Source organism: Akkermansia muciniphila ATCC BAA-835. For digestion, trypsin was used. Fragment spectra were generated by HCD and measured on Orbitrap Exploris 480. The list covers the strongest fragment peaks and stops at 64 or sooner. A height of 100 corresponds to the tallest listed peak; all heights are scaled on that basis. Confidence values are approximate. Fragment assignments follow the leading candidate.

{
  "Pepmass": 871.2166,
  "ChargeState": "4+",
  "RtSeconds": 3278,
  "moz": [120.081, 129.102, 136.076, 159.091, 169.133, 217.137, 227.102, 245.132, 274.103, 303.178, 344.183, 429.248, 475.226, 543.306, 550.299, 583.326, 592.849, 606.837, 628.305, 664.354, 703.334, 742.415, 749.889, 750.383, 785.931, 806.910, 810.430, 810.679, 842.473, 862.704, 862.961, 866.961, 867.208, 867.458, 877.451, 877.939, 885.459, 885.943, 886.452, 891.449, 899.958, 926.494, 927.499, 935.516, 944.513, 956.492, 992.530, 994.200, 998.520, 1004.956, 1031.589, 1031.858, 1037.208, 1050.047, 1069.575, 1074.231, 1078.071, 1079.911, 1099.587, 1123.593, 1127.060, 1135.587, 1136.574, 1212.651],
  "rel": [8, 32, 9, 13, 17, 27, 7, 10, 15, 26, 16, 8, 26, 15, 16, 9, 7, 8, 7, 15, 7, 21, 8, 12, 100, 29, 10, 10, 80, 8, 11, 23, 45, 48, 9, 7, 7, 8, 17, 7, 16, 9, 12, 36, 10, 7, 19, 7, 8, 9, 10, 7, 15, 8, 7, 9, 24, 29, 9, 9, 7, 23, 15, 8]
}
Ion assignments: 159.091 [immonium W], 217.137 [a2], 245.132 [b2], 303.178 [y3], 475.226 [y5], 543.306 [y10^2+], 550.299 [b9^2+], 606.837 [b10^2+], 664.354 [b11^2+], 703.334 [y7], 742.415 [y14^2+], 749.889 [b13^2+], 785.931 [y15^2+], 806.910 [b14^2+], 842.473 [y16^2+], 866.961 [precursor-NH3^4+], 867.208 [precursor-NH3^4+ isotope], 867.458 [precursor-NH3^4+ 2nd isotope], 891.449 [b15-NH3^2+], 899.958 [b15^2+], 926.494 [y17-H2O^2+], 935.516 [y17^2+], 956.492 [b16^2+], 992.530 [y18^2+], 994.200 [y27^3+], 1037.208 [y28^3+], 1078.071 [y20^2+], 1079.911 [y29^3+], 1099.587 [b9], 1123.593 [y30^3+], 1127.060 [y21-NH3^2+], 1135.587 [y21^2+]
Interpretation: IMKEQRIEAIDGNNWISGIIDRLILDGDGAR
Probability: 0.90
Modified residues: none; Formula: C150H249N45O48S; Explained intensity: 69%; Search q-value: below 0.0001; From protein: DNA 3'-5' helicase (Amuc_1561, B2ULJ5); Residues: 967-997; Neutral mass: 3480.837 Da